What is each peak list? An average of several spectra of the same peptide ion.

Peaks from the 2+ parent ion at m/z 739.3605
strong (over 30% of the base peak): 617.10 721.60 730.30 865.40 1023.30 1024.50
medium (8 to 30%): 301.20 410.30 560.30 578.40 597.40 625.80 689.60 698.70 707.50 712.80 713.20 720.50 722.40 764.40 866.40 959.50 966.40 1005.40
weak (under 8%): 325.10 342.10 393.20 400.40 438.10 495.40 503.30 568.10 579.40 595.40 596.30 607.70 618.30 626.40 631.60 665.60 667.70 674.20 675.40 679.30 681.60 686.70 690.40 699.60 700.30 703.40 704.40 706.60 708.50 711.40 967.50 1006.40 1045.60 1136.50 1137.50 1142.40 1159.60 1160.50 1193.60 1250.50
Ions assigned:
- y3 +GPK, 301.20
- y4 +V, 400.40
- y5 +C(+57.02), 560.30
- y7 +M(+15.99)G, 764.40
- y8 +T, 865.40
- y9 +T, 966.40
- y10 +G, 1023.30
- y11 +L, 1136.50
- y12 +G, 1193.60
- y12++, 597.40
- y13 +G, 1250.50
- y13++, 625.80
- b4, 342.10
- y10-H2O, 1005.40
- b4-NH3, 325.10
- b6-NH3, 495.40
- b7-H2O, 595.40
- b12-H2O, 1159.60
- b12-NH3, 1160.50
- prec-H2O++, 730.30
- y8 isotope, 866.40
- y9 isotope, 967.50
- y11 isotope, 1137.50
Call: LNGGLGTTM(+15.99)GC(+57.02)VGPK (prob. 0.99)
Elemental formula: C60H104N18O21S2; Share of listed intensity explained: 46%; Backbone bonds with an ion: 10 of 14; Protein match: Probable UTP--glucose-1-phosphate uridylyltransferase (fyu1, P78811); Residues: 115-129; Protein's organism: Schizosaccharomyces pombe

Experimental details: The material is from Schizosaccharomyces pombe. Fragmentation used: CID. MS2 resolution: low (0.5 m/z tolerance).